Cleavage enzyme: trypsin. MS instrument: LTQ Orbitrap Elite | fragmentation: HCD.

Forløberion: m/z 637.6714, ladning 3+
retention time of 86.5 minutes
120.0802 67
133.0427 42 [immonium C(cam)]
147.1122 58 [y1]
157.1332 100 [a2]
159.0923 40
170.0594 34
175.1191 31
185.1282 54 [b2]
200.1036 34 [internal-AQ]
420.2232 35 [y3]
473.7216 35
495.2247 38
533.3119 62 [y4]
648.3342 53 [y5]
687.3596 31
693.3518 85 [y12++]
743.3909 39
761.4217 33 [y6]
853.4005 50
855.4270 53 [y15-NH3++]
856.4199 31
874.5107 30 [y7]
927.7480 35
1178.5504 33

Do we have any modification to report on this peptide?
Yes. To be listed: carbamidomethylation on C15.

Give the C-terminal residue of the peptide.
It is lysine (K).

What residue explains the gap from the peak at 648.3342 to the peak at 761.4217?
Spacing 113.0875 -> leucine or isoleucine (L/I), residue mass 113.0841.

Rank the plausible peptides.
* LAQNVGTTHDLLDIC(cam)LK	0.99

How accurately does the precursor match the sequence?
theoretical_mz=637.6717; error=-0.4 ppm.